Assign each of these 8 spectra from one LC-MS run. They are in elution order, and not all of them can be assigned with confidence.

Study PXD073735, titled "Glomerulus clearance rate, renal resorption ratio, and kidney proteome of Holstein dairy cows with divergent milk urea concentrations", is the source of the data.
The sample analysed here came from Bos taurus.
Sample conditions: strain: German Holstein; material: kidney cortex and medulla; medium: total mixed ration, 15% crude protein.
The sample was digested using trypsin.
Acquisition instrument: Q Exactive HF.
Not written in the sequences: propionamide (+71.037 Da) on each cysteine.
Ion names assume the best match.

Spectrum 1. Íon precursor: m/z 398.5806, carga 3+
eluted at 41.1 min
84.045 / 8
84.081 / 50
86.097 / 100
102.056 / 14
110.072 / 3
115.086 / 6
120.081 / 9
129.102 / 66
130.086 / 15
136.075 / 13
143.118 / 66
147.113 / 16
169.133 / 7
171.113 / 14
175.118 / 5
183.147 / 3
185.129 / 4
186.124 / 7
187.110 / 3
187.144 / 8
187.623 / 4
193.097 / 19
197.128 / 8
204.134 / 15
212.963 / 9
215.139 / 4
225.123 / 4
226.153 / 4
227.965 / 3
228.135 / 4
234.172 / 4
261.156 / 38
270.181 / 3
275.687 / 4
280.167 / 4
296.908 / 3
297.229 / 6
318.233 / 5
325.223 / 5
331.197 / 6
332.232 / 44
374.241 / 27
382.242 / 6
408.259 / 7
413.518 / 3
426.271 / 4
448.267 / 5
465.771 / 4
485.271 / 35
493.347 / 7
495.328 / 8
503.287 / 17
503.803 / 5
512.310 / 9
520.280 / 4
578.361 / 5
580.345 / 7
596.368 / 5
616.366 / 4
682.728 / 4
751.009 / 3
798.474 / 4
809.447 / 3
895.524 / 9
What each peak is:
ion	m/z
y(1) +K	147.113
y(2) +G	204.134
y(3) +G	261.156
y(4) +L	374.241
y(4)++	187.623
y(5) +E	503.287
y(6) +L	616.366
y(8) +VT(-h2o)	798.474
y(9) +P	895.524
y(9)++	448.267
y(10)++ +K	512.310
b(2) +GI	171.113
b(5) +KPV	495.328
b(6) +T(-h2o)	578.361
y(1)-H2O	129.102
y(1)-NH3	130.086
y(2)-H2O	186.124
y(2)-NH3	187.110
y(5)-H2O	485.271
y(10)-NH3++	503.803
a(2)	143.118
internal PV-CO	169.133
internal PV	197.128
internal KP	226.153
internal LGG	228.135
internal PVT(-h2o)	280.167
internal KPV	325.223
internal KPVT(-h2o)	408.259
imm(E-H2O)	84.045
imm(K-NH3)	84.081
imm(L/I)	86.097
imm(E)	102.056
Top hit: GIKPVT(-h2o)LELGGK (prob. 0.85)
Chemical formula: C55H96N14O15; Neutral mass: 1192.720 Da

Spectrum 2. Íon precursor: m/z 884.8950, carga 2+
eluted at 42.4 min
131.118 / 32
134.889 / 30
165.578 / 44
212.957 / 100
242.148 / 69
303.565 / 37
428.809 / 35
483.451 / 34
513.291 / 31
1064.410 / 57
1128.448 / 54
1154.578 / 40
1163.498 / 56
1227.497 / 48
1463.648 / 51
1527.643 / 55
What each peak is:
ion	m/z
y(9)	1128.448
y(10) +V	1227.497
y(14)	1527.643
b(2) +IQ	242.148
Top hit: IQGGSVVEM(diox)QGDEMTR (prob. 0.25) or IQGGSVVEMQGDEM(diox)TR (prob. 0.10)
Neutral mass: 1767.775 Da

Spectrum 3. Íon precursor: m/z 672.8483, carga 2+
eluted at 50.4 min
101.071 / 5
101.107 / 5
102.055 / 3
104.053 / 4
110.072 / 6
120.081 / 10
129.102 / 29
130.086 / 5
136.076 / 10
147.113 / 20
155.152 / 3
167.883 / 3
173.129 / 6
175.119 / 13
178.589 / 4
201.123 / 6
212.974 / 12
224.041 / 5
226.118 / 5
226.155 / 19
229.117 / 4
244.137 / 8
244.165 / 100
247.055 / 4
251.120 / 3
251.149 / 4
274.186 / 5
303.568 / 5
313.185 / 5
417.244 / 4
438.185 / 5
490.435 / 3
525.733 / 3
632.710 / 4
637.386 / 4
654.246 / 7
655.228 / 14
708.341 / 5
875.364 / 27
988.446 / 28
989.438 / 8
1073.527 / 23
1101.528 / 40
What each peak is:
ion	m/z
y(1) +K	147.113
y(2) +P	244.165
b(7)	875.364
b(7)++	438.185
b(8) +L	988.446
b(9) +I	1101.528
y(1)-H2O	129.102
y(1)-NH3	130.086
y(2)-H2O	226.155
internal DL-CO	201.123
internal DL	229.117
imm(K)	101.107
Top hit: GRDW(diox)NVDLIPK (prob. 0.35)
Neutral mass: 1343.682 Da

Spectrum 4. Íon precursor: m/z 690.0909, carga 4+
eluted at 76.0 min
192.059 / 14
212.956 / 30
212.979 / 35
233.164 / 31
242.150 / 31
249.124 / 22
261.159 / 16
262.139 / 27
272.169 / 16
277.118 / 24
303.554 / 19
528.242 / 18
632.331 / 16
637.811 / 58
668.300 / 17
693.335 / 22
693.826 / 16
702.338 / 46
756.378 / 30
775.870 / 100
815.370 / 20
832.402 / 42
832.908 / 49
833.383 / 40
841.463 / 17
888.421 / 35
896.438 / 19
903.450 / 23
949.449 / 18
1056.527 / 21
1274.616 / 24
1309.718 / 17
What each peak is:
ion	m/z
y(2) +DK	262.139
y(5) +EQL	632.331
y(11)	1274.616
y(11)++	637.811
y(12)++ +E	702.338
y(13)++ +F	775.870
y(14)++ +L	832.402
y(15)++ +Q	896.438
y(7)-H2O	841.463
y(12)-H2O++	693.335
y(12)-NH3++	693.826
b(6)-H2O	528.242
b(9)-H2O	833.383
internal FL-CO	233.164
internal LQ	242.150
internal FE-CO	249.124
internal FL	261.159
internal FE	277.118
y(14)++ isotope	832.908
Top hit: GTTGTQASFLQLFEGDDQKVEQLDK isolated at M+2 (prob. 0.90)
Chemical formula: C119H187N31O44; Neutral mass: 2756.334 Da (M+2 peak)

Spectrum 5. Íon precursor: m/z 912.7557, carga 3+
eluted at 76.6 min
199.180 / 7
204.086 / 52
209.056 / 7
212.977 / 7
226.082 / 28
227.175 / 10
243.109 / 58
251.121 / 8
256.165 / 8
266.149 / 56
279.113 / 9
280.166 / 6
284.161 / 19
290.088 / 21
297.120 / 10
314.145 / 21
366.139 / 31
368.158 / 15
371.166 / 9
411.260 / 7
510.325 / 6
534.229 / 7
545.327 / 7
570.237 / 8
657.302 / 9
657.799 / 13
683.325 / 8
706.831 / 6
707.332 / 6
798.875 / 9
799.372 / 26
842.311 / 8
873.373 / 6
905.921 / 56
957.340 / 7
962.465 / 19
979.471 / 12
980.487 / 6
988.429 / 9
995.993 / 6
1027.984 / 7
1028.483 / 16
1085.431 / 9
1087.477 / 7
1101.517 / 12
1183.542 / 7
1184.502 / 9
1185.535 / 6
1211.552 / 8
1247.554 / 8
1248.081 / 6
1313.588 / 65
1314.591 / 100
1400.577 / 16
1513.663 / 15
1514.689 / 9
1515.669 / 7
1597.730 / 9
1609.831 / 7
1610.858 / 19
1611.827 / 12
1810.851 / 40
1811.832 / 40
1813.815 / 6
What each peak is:
ion	m/z
y(6)	842.311
y(7) +D	957.340
y(8) +K	1085.431
y(9) +V	1184.502
y(11) +TD	1400.577
y(12) +I	1513.663
y(15) +PTV	1810.851
y(15)++	905.921
y(16)++ +L	962.465
y(17)++ +M	1027.984
y(18)++ +F	1101.517
y(20)++ +GY	1211.552
b(2) +NQ	243.109
b(3) +A	314.145
b(4) +G	371.166
b(5) +Y	534.229
b(2)-NH3	226.082
b(3)-NH3	297.120
internal GYF	368.158
internal LPTV	411.260
y(17)++ isotope	1028.483
Top hit: NQAGYFMLPTVITDVKDESCCMK isolated at M+1 (prob. 0.99)
Chemical formula: C117H187N29O38S4; Neutral mass: 2735.245 Da (M+1 peak)

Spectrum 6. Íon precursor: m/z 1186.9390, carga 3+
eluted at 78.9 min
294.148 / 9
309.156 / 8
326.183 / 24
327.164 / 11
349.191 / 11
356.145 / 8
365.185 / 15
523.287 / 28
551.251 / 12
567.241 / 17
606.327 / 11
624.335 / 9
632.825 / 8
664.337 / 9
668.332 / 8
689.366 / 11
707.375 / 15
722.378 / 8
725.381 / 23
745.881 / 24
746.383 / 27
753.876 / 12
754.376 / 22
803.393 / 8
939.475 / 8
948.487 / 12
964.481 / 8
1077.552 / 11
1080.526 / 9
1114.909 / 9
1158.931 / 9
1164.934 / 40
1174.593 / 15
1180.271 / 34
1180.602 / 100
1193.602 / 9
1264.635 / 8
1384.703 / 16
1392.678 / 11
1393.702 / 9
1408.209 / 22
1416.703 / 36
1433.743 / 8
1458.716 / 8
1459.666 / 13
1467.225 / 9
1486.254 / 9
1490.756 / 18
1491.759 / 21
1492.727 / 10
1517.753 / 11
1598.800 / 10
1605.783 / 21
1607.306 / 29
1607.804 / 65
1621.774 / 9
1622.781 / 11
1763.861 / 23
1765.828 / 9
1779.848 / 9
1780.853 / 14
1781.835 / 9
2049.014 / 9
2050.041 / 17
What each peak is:
ion	m/z
y(2) +M(ox)K	294.148
y(3) +A	365.185
y(5) +SD	567.241
y(9)	964.481
y(10) +I	1077.552
y(14)++	753.876
y(15) +T	1607.804
y(17) +SA	1765.828
b(3)-H2O	326.183
b(3)-NH3	327.164
b(5)-NH3	523.287
b(6)-NH3	624.335
b(7)-NH3	725.381
b(10)-NH3	1080.526
b(11)-NH3	1193.602
b(12)-NH3	1264.635
b(12)-NH3++	632.825
b(13)-NH3	1392.678
b(14)-H2O	1490.756
b(14)-NH3	1491.759
b(14)-H2O++	745.881
b(14)-NH3++	746.383
internal PEE	356.145
y(14)++ isotope	754.376
Top hit: QSKPVTTPEEIAQVATISATGDKEIGNIISDAM(ox)K (prob. 0.40)
Neutral mass: 3557.795 Da

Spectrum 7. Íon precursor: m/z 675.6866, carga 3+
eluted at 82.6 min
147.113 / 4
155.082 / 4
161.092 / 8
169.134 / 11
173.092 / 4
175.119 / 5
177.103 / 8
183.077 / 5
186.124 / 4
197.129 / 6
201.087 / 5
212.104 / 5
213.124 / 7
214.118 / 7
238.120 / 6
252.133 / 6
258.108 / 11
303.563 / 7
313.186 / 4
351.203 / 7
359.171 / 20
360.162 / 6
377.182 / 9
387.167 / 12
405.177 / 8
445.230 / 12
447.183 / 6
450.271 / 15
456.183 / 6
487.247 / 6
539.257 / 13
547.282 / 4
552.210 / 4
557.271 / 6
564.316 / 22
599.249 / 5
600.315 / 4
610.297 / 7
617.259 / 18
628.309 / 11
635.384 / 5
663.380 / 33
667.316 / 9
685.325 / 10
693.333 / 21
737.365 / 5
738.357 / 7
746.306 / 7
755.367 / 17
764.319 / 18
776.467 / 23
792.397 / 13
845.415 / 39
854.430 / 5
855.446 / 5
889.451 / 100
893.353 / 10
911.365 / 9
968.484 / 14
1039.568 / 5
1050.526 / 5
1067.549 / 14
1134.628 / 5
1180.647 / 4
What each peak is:
ion	m/z
y(2) +AA	161.092
y(6)	487.247
y(10)	845.415
b(2) +EA	201.087
b(3) +G	258.108
b(4) +F	405.177
b(8)	755.367
b(10) +VN	968.484
b(11) +V	1067.549
b(2)-H2O	183.077
b(4)-H2O	387.167
b(8)-H2O	737.365
b(11)-NH3	1050.526
a(2)	173.092
a(4)	377.182
internal PPG	252.133
internal VVN	313.186
internal PPGV	351.203
internal PGFG	359.171
internal PPGVV	450.271
internal PGFGPT	557.271
internal PPGVVN	564.316
Top hit: EAGFPPGVVNVIPGFGPTAGAA (prob. 0.90)
Chemical formula: C94H141N23O27; Neutral mass: 2024.038 Da; Specificity: one end was not made by the enzyme

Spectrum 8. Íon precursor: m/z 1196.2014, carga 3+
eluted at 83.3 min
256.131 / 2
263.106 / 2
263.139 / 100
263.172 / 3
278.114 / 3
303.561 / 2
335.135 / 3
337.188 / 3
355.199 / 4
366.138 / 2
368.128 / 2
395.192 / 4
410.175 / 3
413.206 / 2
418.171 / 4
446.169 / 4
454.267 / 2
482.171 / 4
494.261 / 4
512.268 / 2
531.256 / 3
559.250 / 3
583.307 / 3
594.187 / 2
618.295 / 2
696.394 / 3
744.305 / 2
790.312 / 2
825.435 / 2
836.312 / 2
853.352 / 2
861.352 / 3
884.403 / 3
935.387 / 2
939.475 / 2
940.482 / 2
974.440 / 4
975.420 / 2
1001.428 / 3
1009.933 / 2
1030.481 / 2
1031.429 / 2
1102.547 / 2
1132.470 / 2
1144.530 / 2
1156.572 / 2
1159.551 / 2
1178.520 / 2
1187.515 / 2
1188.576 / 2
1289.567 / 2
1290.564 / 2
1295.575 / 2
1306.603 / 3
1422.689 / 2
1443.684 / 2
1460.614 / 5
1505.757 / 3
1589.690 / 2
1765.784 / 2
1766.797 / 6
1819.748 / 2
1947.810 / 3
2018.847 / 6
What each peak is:
ion	m/z
y(2) +PF	263.139
y(3) +M(ox)	410.175
y(6) +NYG	744.305
b(4)	446.169
b(5) +L	559.250
b(12)	1295.575
b(14) +YM	1589.690
b(16) +TE	1819.748
b(17) +Q	1947.810
b(18) +A	2018.847
b(18)++	1009.933
b(18)-NH3++	1001.428
b(22)-NH3++	1178.520
a(4)	418.171
a(5)	531.256
internal PAS	256.131
internal NY	278.114
internal NYG	335.135
internal PASV	355.199
internal YGM(ox)	368.128
internal PASVV	454.267
internal NYGM(ox)	482.171
internal PASVVE	583.307
Top hit: GSDWLGDQDAIHYMTEQAPASVVELENYGM(ox)PF (prob. 0.90)
Chemical formula: C158H228N38O54S2; Neutral mass: 3585.582 Da; Specificity: one end was not made by the enzyme